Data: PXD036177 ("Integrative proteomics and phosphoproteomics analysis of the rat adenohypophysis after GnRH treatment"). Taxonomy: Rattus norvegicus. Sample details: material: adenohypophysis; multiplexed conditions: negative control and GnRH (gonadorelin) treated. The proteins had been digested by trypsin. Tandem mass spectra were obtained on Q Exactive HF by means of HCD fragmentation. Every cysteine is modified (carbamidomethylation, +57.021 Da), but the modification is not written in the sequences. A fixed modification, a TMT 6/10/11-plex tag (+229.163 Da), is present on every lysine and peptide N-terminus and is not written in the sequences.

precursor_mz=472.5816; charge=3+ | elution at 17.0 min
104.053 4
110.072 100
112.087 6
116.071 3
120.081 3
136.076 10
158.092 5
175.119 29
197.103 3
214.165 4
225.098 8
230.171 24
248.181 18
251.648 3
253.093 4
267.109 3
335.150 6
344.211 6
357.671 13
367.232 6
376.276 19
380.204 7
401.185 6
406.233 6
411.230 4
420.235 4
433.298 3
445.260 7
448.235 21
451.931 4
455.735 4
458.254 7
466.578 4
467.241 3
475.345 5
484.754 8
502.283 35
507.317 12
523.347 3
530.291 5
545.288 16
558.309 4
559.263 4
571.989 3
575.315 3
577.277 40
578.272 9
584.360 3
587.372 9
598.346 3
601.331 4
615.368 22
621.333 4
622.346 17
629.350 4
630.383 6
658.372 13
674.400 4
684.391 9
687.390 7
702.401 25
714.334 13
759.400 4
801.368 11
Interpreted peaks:
- 175.12: y1 +R
- 335.15: y2 +C
- 448.24: y3 +L
- 577.28: y4 +E
- 714.33: y5 +H
- 357.67: y5^2
- 801.37: y6 +S
- 401.19: y6^2
- 344.21: b1 +N
- 445.26: b2 +T
- 502.28: b3 +G
- 615.37: b4 +L
- 702.40: b5 +S
- 420.24: b6^2 +H
- 484.75: b7^2 +E
- 158.09: y1-NH3
- 559.26: y4-H2O
- 598.35: b4-NH3
- 684.39: b5-H2O
- 411.23: b6-H2O^2
- 587.37: a4
- 674.40: a5
- 466.58: precursor-H2O^3
- 197.10: int(SH-CO)
- 225.10: int(SH)
- 267.11: int(HE)
- 110.07: immonium H
- 112.09: immonium R-NH3
- 230.17: intact tag
Leading candidate: NTGLSHELCR
How sure: high
Explained intensity: 65% | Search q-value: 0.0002 | Observed mass: 1414.723 Da | Residues the ladder does not order: none
Probable second peptide in the scan: NNSLHDMK (3+), giving y1 376.28, b2 458.25, y2 507.32, b3 545.29, y3 622.35, b4 658.37, y4 759.40